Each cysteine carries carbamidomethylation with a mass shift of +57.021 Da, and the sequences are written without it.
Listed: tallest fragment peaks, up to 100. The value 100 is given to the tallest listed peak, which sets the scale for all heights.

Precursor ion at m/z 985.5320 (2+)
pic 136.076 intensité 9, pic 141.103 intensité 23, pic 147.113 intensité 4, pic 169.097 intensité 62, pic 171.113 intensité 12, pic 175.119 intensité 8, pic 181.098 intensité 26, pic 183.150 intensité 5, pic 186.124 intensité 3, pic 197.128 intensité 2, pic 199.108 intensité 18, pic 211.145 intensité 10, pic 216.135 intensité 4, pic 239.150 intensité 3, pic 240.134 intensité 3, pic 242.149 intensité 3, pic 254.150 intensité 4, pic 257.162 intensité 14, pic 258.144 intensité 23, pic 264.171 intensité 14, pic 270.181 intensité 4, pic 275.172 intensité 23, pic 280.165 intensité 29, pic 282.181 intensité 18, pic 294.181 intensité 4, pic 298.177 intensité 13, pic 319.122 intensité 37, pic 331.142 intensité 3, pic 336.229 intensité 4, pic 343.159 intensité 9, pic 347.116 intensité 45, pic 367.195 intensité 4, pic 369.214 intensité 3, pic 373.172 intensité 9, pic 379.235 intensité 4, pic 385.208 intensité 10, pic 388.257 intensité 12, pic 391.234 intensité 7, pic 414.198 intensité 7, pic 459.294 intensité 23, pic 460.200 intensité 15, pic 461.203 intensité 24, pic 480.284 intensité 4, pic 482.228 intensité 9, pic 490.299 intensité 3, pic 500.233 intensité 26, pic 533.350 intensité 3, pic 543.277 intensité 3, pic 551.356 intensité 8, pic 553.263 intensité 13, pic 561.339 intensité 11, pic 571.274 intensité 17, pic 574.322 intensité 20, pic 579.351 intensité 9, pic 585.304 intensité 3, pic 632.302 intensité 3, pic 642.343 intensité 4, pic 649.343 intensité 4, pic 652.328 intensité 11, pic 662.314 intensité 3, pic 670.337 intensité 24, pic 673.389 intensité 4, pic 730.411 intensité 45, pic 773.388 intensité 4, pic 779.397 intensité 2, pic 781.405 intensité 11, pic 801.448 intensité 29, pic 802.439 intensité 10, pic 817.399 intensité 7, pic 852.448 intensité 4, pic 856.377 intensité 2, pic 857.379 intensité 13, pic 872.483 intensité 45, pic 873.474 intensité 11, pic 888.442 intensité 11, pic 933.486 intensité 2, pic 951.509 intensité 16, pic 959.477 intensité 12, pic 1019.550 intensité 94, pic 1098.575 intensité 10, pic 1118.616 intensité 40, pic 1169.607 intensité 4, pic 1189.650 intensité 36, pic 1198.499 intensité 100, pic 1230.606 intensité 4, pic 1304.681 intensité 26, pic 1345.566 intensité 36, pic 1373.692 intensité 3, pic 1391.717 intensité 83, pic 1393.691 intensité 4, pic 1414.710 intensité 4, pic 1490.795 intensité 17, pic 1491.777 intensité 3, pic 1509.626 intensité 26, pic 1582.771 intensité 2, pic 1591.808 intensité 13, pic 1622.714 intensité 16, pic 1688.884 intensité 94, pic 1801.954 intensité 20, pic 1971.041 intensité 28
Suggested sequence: APLPTVSDAVFAAGVDAIQK, high
Precursor error: -1.3 ppm
Bonds covered: 18 of 19
Measured neutral mass: 1969.049 Da
Residues the ladder does not order: A1-P2
Peak identities: 141.103 (a2) | 147.113 (y1) | 169.097 (b2) | 171.113 (int AV) | 181.098 (int PT-18) | 183.150 (int PL-28) | 199.108 (int PT) | 211.145 (int PL) | 242.149 (int IQ) | 257.162 (y2-18) | 258.144 (y2-17) | 264.171 (b3-18) | 275.172 (y2) | 280.165 (int PTV-18) | 282.181 (b3) | 298.177 (int PTV) | 343.159 (int AGVD) | 373.172 (int VSDA) | 379.235 (b4) | 385.208 (int PTVS) | 388.257 (y3) | 459.294 (y4) | 480.284 (b5) | 500.233 (int PTVSD) | 551.356 (a6) | 561.339 (b6-18) | 571.274 (int PTVSDA) | 574.322 (y5) | 579.351 (b6) | 673.389 (y6) | 730.411 (y7) | 781.405 (b8) | 801.448 (y8) | 852.448 (b9) | 872.483 (y9) | 951.509 (b10) | 1019.550 (y10) | 1098.575 (b11) | 1118.616 (y11) | 1169.607 (b12) | 1189.650 (y12) | 1304.681 (y13) | 1373.692 (y14-18) | 1391.717 (y14) | 1490.795 (y15) | 1688.884 (y17) | 1801.954 (y18)

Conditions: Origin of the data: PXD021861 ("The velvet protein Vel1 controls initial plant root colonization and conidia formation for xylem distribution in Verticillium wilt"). Material from Verticillium dahliae JR2 was analysed. Experimental condition: strain: JR2; material: mycelium; medium: potato dextrose medium; time: 72 h growth; extract: GFP-Trap affinity pull-down. The peptides come from proteins digested with trypsin. The spectra were recorded on Q Exactive HF. Peaks come from MaxQuant's processed lists, in which most multiply charged fragments are given as 1+.